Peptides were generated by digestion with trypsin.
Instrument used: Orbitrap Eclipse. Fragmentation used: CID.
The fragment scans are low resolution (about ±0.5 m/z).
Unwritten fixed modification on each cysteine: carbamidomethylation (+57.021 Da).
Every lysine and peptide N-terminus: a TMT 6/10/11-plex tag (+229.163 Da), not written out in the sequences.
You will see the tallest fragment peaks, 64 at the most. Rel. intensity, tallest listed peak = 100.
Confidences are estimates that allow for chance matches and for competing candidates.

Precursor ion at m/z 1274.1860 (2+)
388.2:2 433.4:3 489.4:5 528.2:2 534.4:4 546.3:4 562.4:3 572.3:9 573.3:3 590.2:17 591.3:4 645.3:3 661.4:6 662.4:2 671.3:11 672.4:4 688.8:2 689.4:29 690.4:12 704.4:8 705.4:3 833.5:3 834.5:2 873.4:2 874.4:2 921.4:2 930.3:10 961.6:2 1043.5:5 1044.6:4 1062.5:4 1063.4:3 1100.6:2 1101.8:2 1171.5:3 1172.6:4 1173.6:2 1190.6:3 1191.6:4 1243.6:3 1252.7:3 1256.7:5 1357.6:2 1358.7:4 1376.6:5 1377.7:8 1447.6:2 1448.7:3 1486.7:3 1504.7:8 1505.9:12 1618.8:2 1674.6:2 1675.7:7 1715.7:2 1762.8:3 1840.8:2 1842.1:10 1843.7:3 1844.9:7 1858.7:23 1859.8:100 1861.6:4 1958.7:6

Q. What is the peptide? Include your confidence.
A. SATTVPSGLGAGEQTQEGLTGK
Probability: 0.99

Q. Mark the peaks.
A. b5 = 689.4 | y17 = 1858.7 | b4 = 590.2 | b5 iso1 = 690.4 | b5-H2O = 671.3 | b8 = 930.3 | b4-H2O = 572.3 | y5 = 704.4 | y13 = 1504.7 | a5 = 661.4 | b9 = 1043.5 | y11 = 1376.6 | b5-H2O iso1 = 672.4 | b4 iso1 = 591.3 | y11-H2O = 1358.7 | y9-H2O = 1172.6 | y8 = 1062.5 | y3 = 534.4 | y9 = 1190.6 | b11 = 1171.5 | y6 = 833.5 | y8 iso1 = 1063.4 | y5 iso1 = 705.4 | y2 = 433.4 | y13-H2O = 1486.7 | b4-H2O iso1 = 573.3 | b10 = 1100.6 | y7 = 961.6 | y11++ = 688.8 | b7 = 873.4 | b13 = 1357.6 | y6 iso1 = 834.5 | y12 = 1447.6 | y17-H2O = 1840.8 | b2 = 388.2 | b10 iso1 = 1101.8

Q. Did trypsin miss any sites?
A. No missed sites.

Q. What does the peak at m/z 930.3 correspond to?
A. Peak m/z 930.3 -> b8: the first 8 residues (SATTVPSG), charge 1+.